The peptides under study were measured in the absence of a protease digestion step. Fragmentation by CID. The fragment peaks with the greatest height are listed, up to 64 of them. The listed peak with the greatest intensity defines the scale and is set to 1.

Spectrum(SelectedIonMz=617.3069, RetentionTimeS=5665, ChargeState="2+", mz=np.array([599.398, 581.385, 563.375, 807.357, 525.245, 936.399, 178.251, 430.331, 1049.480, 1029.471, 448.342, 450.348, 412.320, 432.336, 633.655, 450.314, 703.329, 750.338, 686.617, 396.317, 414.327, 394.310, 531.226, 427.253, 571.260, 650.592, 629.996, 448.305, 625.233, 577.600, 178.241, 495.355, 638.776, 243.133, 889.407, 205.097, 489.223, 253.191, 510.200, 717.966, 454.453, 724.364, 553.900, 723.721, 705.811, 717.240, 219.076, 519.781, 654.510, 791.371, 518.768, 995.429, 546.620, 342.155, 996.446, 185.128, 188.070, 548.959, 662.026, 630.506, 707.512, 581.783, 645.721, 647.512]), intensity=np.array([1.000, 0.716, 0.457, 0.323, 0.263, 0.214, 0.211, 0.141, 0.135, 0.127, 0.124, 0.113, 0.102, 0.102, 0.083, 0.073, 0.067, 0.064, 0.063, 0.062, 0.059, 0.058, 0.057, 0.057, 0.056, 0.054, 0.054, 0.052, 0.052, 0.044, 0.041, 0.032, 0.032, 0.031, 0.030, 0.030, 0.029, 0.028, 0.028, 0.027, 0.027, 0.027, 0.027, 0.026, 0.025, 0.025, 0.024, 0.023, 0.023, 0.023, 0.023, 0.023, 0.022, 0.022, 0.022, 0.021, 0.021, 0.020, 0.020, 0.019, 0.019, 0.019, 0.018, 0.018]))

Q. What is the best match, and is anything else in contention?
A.
1. ALLEGFNFHW	firm, 99%

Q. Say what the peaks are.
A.
205.097 → y1+
342.155 → y2+
489.223 → y3+
750.338 → y5+
807.357 → y6+
936.399 → y7+
1049.480 → y8+
525.245 → y8++
581.783 → y9++
185.128 → b2+
427.253 → b4+